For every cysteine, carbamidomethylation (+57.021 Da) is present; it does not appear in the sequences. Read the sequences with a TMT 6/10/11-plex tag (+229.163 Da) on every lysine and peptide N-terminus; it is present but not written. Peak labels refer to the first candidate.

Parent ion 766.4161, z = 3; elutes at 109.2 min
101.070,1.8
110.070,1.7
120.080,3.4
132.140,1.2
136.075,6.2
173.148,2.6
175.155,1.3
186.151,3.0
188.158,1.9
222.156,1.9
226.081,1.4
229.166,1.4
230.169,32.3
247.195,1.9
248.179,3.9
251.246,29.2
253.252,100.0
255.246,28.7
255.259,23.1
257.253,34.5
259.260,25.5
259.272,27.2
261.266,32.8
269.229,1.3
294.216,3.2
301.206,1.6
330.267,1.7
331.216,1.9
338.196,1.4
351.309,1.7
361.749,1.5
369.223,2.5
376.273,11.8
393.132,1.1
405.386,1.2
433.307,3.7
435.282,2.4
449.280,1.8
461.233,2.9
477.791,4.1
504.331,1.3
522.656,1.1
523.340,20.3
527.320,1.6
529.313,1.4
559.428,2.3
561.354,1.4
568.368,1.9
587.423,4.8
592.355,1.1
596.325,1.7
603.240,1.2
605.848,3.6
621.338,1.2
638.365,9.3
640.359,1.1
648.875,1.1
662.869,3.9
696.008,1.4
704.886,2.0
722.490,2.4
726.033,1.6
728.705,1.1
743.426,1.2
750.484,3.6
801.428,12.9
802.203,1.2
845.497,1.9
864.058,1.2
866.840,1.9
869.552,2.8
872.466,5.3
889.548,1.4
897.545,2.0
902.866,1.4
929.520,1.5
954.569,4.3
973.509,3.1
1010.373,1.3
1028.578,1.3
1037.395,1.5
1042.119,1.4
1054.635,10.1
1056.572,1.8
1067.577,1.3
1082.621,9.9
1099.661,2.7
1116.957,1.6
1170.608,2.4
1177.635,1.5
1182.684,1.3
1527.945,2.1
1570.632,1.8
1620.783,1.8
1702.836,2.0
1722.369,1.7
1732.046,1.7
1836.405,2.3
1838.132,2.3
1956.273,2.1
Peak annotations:
101.070 → immonium Q
120.080 → immonium F
136.075 → immonium Y
230.169 → intact tag
294.216 → b1++
376.273 → y1
449.280 → b3++
477.791 → b4++
523.340 → y2
559.428 → a1
587.423 → b1
605.848 → b6++
621.338 → y3-NH3
638.365 → y3
662.869 → b7++
704.886 → b8-NH3++
722.490 → a2
750.484 → b2
801.428 → y4
869.552 → a3
872.466 → y5
897.545 → b3
954.569 → b4
973.509 → y6
1054.635 → a5
1082.621 → b5
Top hit: KYFGQQNTAYDFK
P(correct): 0.99
Molecular formula: C99[13C]12H164N21[15N]3O28 | Backbone bonds with an ion: 12 of 12 | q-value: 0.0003 | From protein: Structural maintenance of chromosomes protein (MGAL_10B034073, A0A8B6DBH7) | Organism: Mytilus galloprovincialis | Neutral mass: 2296.226 Da | Order not fixed by the main ion series: none

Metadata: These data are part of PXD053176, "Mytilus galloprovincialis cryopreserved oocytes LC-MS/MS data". Sample source (organism): Mytilus galloprovincialis. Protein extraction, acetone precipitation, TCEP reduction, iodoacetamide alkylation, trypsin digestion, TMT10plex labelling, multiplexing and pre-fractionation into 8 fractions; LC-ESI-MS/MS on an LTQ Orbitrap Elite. The sample: material: oocytes; multiplexed conditions: seawater control, DMSO 1.5 M, ethylene glycol 1.5 M, each cryoprotectant with flash freezing or monitored slow freezing; fraction: 7. Proteins were cut into peptides with trypsin. The peptides were measured on LTQ Orbitrap Elite.